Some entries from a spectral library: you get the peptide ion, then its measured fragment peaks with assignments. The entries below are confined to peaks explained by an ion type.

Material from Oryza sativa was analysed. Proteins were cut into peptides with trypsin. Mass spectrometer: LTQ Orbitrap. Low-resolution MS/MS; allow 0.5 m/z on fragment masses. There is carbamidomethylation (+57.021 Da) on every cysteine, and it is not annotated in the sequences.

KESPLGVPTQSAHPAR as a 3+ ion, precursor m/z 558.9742
[483.0 10000] y9(2+)
[709.6 5874] y14(2+)
[711.4 5771] b7
[964.5 5273] y9
[773.9 3865] y15(2+)
[480.2 3826] y4
[666.7 3589] b13(2+)
[473.6 3284] y14(3+)
[638.3 3101] y6
[765.1 3088] y15-H2O(2+)
[343.2 3035] y3
[665.9 2634] y13(2+)
[766.3 1753] y7
[965.7 1661] y9 13C
[712.4 1490] b7 13C
[551.3 1121] y5
[693.4 914] b7-H2O
[612.4 872] b6
[241.0 804] y4(2+)
[481.3 732] y4 13C
[240.1 708] b2-H2O
[327.2 682] b3-H2O
[1195.6 633] b12
[345.2 632] b3
[867.3 593] y8
[639.4 504] y6 13C
[258.2 491] b2
[909.5 443] b9
[175.1 413] y1
[552.4 304] y5 13C
[1120.7 295] y11
[767.3 236] y7 13C
[613.3 220] b6 13C
How sure: 0.99

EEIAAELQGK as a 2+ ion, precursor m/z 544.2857
[574.3 10000] y5
[445.3 7070] y4
[645.4 6567] y6
[716.3 6001] y7
[332.2 1926] y3
[829.5 1763] y8
[204.1 1625] y2
[415.3 1295] y8(2+) or a4
[443.1 1097] b4
[359.2 876] y7(2+)
[428.2 759] y4-NH3
[259.1 695] b2
[884.4 667] b8
[372.1 561] b3
[241.0 554] b2-H2O
[756.3 506] b7
[643.2 331] b6
How sure: 0.99

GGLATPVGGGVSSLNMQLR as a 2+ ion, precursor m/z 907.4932
[1414.6 10000] y14
[1218.5 5605] y12
[707.8 4954] y14(2+)
[758.3 3462] y15(2+)
[848.3 1849] b11-H2O
[784.9 1454] y16-H2O(2+)
[948.4 1421] y8
[1104.7 1360] y10
[866.3 1335] b11
[578.1 1182] b7-H2O
[898.6 1055] precursor-H2O(2+)
[661.4 1046] y5
[1047.6 1013] y9
[1526.7 1004] b17
[1396.7 912] y14-H2O
[382.3 814] b5-H2O
[1153.4 807] b14
[1135.4 702] b14-H2O
[1515.8 693] y15
[793.8 651] y16(2+)
[1508.6 573] b17-H2O
[692.4 560] b9-H2O
[400.2 543] b5
[1219.6 510] y12 13C
[416.3 507] y3
[710.5 470] b9
[861.3 423] y7
[1161.6 407] y11
[547.2 360] y4
[372.2 316] a5
[596.2 282] b7
[1317.6 265] y13
[1621.7 246] b18-H2O
[568.4 242] a7
[711.5 162] b9 13C
How sure: 0.99

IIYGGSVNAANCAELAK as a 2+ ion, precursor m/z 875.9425
[1061.6 10000] y10
[762.9 9360] y15(2+)
[805.2 4116] y7
[947.4 3638] y9
[858.4 2595] b9-NH3 or y8-H2O
[1361.6 2432] y14
[1160.4 2219] y11
[1524.5 1843] y15
[1604.6 1683] b16
[691.4 1311] y6
[672.3 1282] b7-H2O
[690.4 1124] b7
[1304.6 1097] y13
[1247.6 1062] y12
[1420.3 969] b14
[929.3 892] y9-H2O or b10-NH3
[1587.7 818] b16-NH3
[946.3 746] b10
[460.4 688] y4
[331.4 663] y3
[573.2 521] b6-H2O
[786.3 379] b8-H2O
[591.3 339] b6
[1515.8 321] b15-H2O
[673.1 313] b7-H2O 13C
[662.4 280] a7
How sure: 0.99

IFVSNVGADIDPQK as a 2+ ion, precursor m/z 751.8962
[843.3 10000] y8
[660.4 4285] b6
[643.2 4211] b6-NH3
[1016.2 3645] b10
[487.4 3625] y4
[372.3 3452] y3
[1131.6 2795] b11
[1143.5 2610] y11
[1242.4 2603] y12
[715.2 2549] y6
[942.5 1836] y9
[1056.4 1547] y10
[786.2 1532] y7
[695.3 1448] y13(2+)
[642.2 1400] b6-H2O
[621.7 1353] y12(2+)
[999.5 1335] b10-NH3
[600.3 1329] y5
[561.0 978] b5
[717.1 897] b7
[743.0 862] precursor-H2O(2+)
[1356.5 856] b13
[998.5 742] b10-H2O
[544.2 734] b5-NH3
[1114.4 638] b11-NH3
[788.3 594] b8
[360.2 464] b3
[903.4 414] b9
[716.1 413] y6 13C
[1357.5 367] b13 13C
[488.3 327] y4 13C
[632.3 318] a6
[700.4 317] b7-NH3
How sure: 0.99